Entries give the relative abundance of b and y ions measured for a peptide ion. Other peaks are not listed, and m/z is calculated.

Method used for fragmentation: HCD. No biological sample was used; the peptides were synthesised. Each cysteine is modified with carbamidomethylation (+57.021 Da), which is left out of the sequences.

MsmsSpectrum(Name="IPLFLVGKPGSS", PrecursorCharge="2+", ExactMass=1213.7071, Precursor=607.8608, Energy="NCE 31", productMz=np.array([193.082,211.144,324.228,347.156,446.250,471.297,475.251,532.273,551.319,584.381,631.341,683.449,740.471,744.425,868.565,891.493,1004.578,1101.630]), h=np.array([2,99,31,52,3,59,15,76,100,13,77,12,3,63,4,77,38,12]), label=["y2","b2","b3","y4","y9 2+","b4","y5","y6","y11 2+","b5","y7","b6","b7","y8","b8","y9","y10","y11"])

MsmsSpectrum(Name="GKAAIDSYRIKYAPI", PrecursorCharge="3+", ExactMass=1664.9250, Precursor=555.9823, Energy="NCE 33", productMz=np.array([186.124,229.155,257.161,300.192,328.198,441.282,555.819,556.309,602.346,613.332,669.874,683.878,705.393,719.396,740.912,1225.658]), h=np.array([27,100,8,9,4,2,11,14,2,4,8,3,12,8,23,5]), label=["b2","y2","b3","y3","b4","b5","y9 2+","b6","b11 2+","y10 2+","y11 2+","b12 2+","y12 2+","b13 2+","y13 2+","y10"])

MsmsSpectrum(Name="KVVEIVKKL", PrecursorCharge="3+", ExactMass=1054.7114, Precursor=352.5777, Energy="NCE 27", productMz=np.array([132.102,228.171,244.184,260.197,300.726,327.239,365.247,388.292,398.768,414.781,456.282,462.816,464.315,487.360,569.366,600.444,668.434,729.487,796.529,828.555]), h=np.array([13,27,18,65,31,13,13,84,4,73,44,9,100,80,24,38,5,69,7,13]), label=["y1","b2","y4 2+","y2","y5 2+","b3","y6 2+","y3","b7 2+","y7 2+","b4","b8 2+","y8 2+","y4","b5","y5","b6","y6","b7","y7"])

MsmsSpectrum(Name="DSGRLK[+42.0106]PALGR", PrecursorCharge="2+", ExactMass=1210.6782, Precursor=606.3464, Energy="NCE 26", productMz=np.array([175.119,232.140,416.189,513.314,519.291,548.833,683.420,699.378,796.504,867.468,980.552,1037.574]), h=np.array([4,1,2,9,1,100,3,5,5,2,4,4]), label=["y1","y2","b4","y5","b10 2+","y10 2+","y6","b6","y7","b8","b9","b10"])

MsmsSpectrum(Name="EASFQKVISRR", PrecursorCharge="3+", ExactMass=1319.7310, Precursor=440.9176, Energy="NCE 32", productMz=np.array([175.119,201.087,209.630,266.172,315.706,331.220,379.753,418.252,443.783,517.317,531.336,560.833,573.817,596.352,630.405,758.500]), h=np.array([27,4,1,4,11,1,39,6,61,47,8,100,2,28,5,2]), label=["y1","b2","y3 2+","y4 2+","y5 2+","y2","y6 2+","y3","y7 2+","y8 2+","y4","y9 2+","b10 2+","y10 2+","y5","y6"])

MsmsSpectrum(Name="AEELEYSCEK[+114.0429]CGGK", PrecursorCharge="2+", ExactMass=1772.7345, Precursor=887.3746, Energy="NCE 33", productMz=np.array([201.087,261.156,330.130,421.186,443.214,572.256,663.324,792.367,952.398,1039.430,1202.493,1331.536,1444.620]), h=np.array([81,15,82,38,17,9,34,22,37,92,100,53,15]), label=["b2","y3","b3","y4","b4","b5","y5","y6","y7","y8","y9","y10","y11"])

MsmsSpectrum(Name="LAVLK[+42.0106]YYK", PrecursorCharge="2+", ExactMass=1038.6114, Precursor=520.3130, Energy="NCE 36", productMz=np.array([147.113,185.128,284.197,310.176,378.718,428.252,447.260,473.239,643.345,756.429,855.497,926.535]), h=np.array([32,100,68,38,2,3,32,68,83,90,75,47]), label=["y1","b2","b3","y2","y5 2+","y6 2+","b7 2+","y3","y4","y5","y6","y7"])

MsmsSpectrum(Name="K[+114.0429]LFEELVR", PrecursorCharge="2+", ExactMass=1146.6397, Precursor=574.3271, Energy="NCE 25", productMz=np.array([175.119,274.187,356.229,387.271,503.298,516.314,632.340,645.357,761.383,792.425,874.467,905.509,973.535]), h=np.array([12,6,32,6,12,9,4,20,5,100,6,16,8]), label=["y1","y2","b2","y3","b3","y4","b4","y5","b5","y6","b6","y7","b7"])

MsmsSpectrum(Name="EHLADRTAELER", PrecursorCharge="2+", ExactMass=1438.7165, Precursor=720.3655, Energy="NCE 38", productMz=np.array([175.119,267.109,304.162,380.193,417.246,437.741,447.725,451.230,495.254,512.246,530.773,546.288,566.257,568.788,587.315,617.325,633.310,655.844,718.373,722.358,874.474,894.443,1023.485,1136.569,1265.612]), h=np.array([91,100,4,37,26,48,3,4,3,6,4,4,5,4,9,10,3,58,25,6,10,7,21,8,18]), label=["y1","b2","y2","b3","y3","y7 2+","b8 2+","b4","y8 2+","b9 2+","y9 2+","y4","b5","b10 2+","y10 2+","y5","b11 2+","y11 2+","y6","b6","y7","b8","b9","b10","b11"])

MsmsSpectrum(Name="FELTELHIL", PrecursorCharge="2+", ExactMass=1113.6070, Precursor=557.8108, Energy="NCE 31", productMz=np.array([245.186,277.118,382.245,390.202,435.721,495.329,620.293,624.372,725.419,838.503,870.436,967.546]), h=np.array([4,100,28,4,2,11,2,9,29,39,2,9]), label=["y2","b2","y3","b3","b7 2+","y4","b5","y5","y6","y7","b7","y8"])

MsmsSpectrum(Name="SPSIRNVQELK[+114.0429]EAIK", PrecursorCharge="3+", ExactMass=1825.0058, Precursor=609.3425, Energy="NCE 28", productMz=np.array([147.113,185.092,260.197,331.234,377.714,408.253,441.743,460.277,506.265,536.803,562.807,655.352,683.875,702.414,721.410,748.397,754.421,777.952,783.915,815.499,821.468,840.457,869.994,882.479,944.541,1011.522,1072.600,1124.606]), h=np.array([21,17,6,6,8,7,11,10,16,3,5,7,5,26,9,5,15,11,8,20,100,12,11,9,30,11,4,7]), label=["y1","b2","y2","y3","b7 2+","y6 2+","b8 2+","y4","b9 2+","y8 2+","b10 2+","b6","b11 2+","y5","y11 2+","b12 2+","b7","y12 2+","b13 2+","y6","y13 2+","b14 2+","y14 2+","b8","y7","b9","y8","b10"])

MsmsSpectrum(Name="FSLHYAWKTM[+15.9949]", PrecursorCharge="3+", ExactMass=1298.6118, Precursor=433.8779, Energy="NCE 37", productMz=np.array([166.053,235.108,243.129,267.101,395.196,476.721,485.251,517.266,581.275,652.312,815.376,952.435]), h=np.array([54,18,3,95,100,38,15,7,48,49,39,7]), label=["y1","b2","b4 2+","y2","y3","y7 2+","b4","b8 2+","y4","y5","y6","y7"])